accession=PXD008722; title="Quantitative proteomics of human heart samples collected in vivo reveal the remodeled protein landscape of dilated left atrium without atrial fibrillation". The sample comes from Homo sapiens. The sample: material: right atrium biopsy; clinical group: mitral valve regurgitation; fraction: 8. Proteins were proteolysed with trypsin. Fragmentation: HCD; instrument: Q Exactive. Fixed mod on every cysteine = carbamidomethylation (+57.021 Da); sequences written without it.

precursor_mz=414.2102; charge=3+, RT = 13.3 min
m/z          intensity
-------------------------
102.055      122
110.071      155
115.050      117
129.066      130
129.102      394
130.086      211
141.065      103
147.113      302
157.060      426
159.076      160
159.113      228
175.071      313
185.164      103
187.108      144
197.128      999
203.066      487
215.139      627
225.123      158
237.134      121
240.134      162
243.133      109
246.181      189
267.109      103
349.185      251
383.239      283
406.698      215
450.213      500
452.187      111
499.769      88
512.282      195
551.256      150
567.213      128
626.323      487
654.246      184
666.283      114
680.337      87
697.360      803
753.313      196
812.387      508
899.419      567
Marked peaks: 147.113 y1, 246.181 y2, 383.239 y3, 512.282 y4, 626.323 y5, 697.360 y6, 349.185 y6 2+, 812.387 y7, 406.698 y7 2+, 899.419 y8, 450.213 y8 2+, 243.133 b2, 129.102 y1-H2O, 130.086 y1-NH3, 680.337 y6-NH3, 225.123 b2-H2O, 102.055 a1, 215.139 a2, 159.113 VS-CO internal, 175.071 SD-CO internal, 187.108 VS internal, 203.066 SD internal, 237.134 HV internal, 267.109 Q(+0.98)H internal, 452.187 ANQ(+0.98)H internal, 110.071 Imm-H
Peptide: ELVSDANQ(+0.98)HVK
Reliability: probable, 95%
Alternatives: -
Modified residues: deamidation on Q8
Elemental formula: C52H85N15O20
Error: -0.6 ppm
Share of listed intensity explained: 71%
Cleavages seen: 9 of 10
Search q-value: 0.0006
Protein: Serine/threonine-protein phosphatase 2A 65 kDa regulatory subunit A alpha isoform (PPP2R1A, P30153)
Taxon: Homo sapiens
Observed mass: 1239.609 Da
Stretches of unproven order: E1-L2